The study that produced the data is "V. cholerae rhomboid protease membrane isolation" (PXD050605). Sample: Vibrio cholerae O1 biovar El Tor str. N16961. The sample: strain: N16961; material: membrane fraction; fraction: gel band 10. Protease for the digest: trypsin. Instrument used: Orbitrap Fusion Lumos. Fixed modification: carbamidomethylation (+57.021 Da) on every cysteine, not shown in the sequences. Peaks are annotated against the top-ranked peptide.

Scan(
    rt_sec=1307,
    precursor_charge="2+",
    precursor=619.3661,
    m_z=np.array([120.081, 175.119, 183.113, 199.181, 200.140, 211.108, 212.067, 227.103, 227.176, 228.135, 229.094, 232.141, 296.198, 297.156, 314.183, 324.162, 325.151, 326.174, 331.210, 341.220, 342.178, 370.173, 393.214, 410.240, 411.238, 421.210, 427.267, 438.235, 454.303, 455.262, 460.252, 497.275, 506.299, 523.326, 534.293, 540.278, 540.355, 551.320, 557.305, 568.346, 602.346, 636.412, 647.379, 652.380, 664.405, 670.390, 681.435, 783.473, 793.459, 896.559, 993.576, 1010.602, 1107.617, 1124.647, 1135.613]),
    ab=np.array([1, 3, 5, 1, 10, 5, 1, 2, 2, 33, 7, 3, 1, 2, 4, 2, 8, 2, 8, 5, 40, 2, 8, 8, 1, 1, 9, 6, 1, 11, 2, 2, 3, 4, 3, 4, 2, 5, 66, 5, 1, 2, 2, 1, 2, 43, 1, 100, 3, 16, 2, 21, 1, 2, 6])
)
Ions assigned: 175.119 y1 +R | 232.141 y2 +G | 331.210 y3 +V | 460.252 y4 +E | 557.305 y5 +P | 670.390 y6 +L | 783.473 y7 +L | 896.559 y8 +I | 1010.602 y9 +N | 1124.647 y10 +N | 228.135 b2 +LN | 342.178 b3 +N | 455.262 b4 +I | 568.346 b5 +L | 681.435 b6 +L | 540.278 y5-NH3 | 652.380 y6-H2O | 993.576 y9-NH3 | 1107.617 y10-NH3 | 211.108 b2-NH3 | 325.151 b3-NH3 | 438.235 b4-NH3 | 551.320 b5-NH3 | 664.405 b6-NH3 | 200.140 a2 | 314.183 a3 | 427.267 a4 | 540.355 a5 | 199.181 internal IL-CO | 227.103 internal PE | 227.176 internal IL | 229.094 internal NN | 326.174 internal PEV | 341.220 internal NIL | 454.303 internal NILL
Potential peptides:
1. LNNILLPEVGR	secure
Precursor error: -1.1 ppm | Matched intensity: 88% | Bonds covered: 10 of 10 | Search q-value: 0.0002 | Observed mass: 1236.718 Da